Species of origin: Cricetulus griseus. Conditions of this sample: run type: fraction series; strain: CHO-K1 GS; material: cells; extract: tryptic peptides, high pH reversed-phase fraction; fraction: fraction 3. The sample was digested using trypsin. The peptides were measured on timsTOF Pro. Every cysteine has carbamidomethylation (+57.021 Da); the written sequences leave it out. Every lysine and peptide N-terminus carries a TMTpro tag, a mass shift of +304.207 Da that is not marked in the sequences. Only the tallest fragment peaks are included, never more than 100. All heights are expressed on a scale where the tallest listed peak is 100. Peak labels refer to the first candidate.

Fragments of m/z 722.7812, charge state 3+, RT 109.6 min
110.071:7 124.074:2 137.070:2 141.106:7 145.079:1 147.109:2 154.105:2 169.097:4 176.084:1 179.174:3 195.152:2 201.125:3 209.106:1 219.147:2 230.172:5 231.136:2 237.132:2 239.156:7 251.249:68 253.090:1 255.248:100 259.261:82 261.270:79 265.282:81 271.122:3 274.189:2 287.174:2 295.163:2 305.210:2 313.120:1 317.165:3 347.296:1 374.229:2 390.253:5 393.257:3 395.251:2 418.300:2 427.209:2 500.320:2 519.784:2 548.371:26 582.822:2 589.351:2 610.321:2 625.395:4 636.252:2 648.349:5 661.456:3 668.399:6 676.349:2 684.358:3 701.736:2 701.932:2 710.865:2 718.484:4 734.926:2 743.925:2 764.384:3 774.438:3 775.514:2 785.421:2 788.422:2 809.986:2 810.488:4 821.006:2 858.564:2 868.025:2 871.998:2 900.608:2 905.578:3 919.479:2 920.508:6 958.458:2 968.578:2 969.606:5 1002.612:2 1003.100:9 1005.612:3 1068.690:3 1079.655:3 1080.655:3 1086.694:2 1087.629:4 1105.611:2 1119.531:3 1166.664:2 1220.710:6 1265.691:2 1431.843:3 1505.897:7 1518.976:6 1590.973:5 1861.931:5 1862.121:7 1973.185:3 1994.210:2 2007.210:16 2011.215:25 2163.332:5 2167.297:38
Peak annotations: 548.371 (y2 +PK), 661.456 (y3 +L), 718.484 (y4 +G), 1086.694 (y8), 1518.976 (y9 +K), 418.300 (b1 +L), 648.349 (b3 +DD), 1080.655 (b4 +K), 589.351 (b5 2+ +P), 668.399 (b7 2+ +AS), 1505.897 (b9 +LG), 809.986 (b10 2+ +L), 1068.690 (y8-H2O), 1431.843 (b8-NH3)
Matches:
  LDDKPASLGLPK	fairly high
Modified residues: only the fixed ones
Monoisotopic mass: 2165.3241 Da
Explained intensity: 10%
Cleavages seen: 8 of 11
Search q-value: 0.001
Residues the ladder does not order: A6-S7, P11-K12